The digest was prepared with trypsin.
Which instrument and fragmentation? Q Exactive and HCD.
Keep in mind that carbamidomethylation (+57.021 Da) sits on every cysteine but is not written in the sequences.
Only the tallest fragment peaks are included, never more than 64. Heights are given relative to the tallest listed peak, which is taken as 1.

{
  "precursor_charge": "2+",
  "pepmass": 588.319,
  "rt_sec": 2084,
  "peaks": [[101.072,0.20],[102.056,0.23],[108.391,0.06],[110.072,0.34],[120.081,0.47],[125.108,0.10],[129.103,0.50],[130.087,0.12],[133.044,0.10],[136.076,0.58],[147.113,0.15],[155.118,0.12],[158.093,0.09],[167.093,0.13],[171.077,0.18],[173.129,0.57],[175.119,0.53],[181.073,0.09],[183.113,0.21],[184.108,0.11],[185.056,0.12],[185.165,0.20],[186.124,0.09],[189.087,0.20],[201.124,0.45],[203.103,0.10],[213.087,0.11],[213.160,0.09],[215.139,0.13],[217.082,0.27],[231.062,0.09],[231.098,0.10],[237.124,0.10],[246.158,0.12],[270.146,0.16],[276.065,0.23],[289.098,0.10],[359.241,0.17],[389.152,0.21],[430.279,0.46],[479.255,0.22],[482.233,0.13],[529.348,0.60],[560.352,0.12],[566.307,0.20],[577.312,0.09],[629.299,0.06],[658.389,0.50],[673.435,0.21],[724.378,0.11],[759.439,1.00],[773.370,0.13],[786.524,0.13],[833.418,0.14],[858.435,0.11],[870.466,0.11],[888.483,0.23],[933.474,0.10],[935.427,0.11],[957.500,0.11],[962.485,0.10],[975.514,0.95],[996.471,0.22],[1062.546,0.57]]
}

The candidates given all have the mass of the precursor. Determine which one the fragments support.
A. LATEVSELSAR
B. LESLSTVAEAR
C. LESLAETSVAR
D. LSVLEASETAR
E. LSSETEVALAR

The peptide is LSSETEVALAR (E). Matches among the b and y ions: 3 for A, 3 for B, 3 for C, 5 for D and 11 for E.

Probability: 0.99
Identified fragments: [(102.056, "imm E"), (158.093, "y1-17"), (173.129, "a2"), (175.119, "y1"), (183.113, "b2-18"), (189.087, "int SE-28"), (201.124, "b2"), (203.103, "int ET-28"), (213.087, "int ET-18"), (217.082, "int SE"), (231.098, "int ET"), (246.158, "y2"), (270.146, "b3-18"), (359.241, "y3"), (430.279, "y4"), (479.255, "y9-18^2+"), (529.348, "y5"), (658.389, "y6"), (759.439, "y7"), (870.466, "y8-18"), (888.483, "y8"), (957.500, "y9-18"), (975.514, "y9"), (1062.546, "y10")]